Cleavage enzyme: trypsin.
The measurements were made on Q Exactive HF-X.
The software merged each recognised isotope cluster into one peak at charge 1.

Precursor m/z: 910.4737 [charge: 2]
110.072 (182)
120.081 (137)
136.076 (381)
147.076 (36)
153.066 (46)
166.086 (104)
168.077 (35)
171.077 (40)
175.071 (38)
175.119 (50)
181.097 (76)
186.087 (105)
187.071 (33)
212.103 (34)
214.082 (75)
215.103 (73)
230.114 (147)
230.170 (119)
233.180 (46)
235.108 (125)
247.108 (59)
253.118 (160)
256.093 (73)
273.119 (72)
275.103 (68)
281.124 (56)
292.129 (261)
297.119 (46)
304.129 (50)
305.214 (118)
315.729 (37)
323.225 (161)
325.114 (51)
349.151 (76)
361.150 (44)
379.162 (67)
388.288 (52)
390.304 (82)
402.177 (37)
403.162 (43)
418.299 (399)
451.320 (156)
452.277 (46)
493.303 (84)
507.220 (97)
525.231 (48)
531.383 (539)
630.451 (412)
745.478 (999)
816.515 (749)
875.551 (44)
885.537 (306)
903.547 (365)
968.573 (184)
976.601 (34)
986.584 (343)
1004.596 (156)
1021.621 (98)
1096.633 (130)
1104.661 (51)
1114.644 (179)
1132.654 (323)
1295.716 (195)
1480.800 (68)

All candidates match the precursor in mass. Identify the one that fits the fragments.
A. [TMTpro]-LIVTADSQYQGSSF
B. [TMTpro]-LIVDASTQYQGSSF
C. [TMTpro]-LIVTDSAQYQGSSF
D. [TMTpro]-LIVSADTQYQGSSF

Select B ([TMTpro]-LIVDASTQYQGSSF). Count the b and y ions that match: 10 for A, 13 for B, 10 for C and 11 for D.

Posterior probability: 99%
Peak annotations: 745.478 (b4), 816.515 (b5), 531.383 (b2), 630.451 (b3), 418.299 (b1), 136.076 (imm(Y)), 903.547 (b6), 986.584 (b7-H2O), 1132.654 (b8), 885.537 (b6-H2O), 292.129 (int(QY)), 1295.716 (b9), 1114.644 (b8-H2O), 253.118 (y2), 1004.596 (b7), 230.114 (int(TQ)), 120.081 (imm(F)), 235.108 (y2-H2O), 305.214 (tag ion), 186.087 (int(QG)), 166.086 (y1), 507.220 (y5-H2O), 390.304 (a1), 349.151 (int(YQG)), 215.103 (int(VD)), 273.119 (int(QGS)), 1480.800 (b11), 379.162 (y4-H2O), 1104.661 (a8), 525.231 (y5), 875.551 (a6), 175.071 (int(SS)), 147.076 (int(SS-CO)), 212.103 (int(TQ-H2O)), 976.601 (a7), 187.071 (int(DA))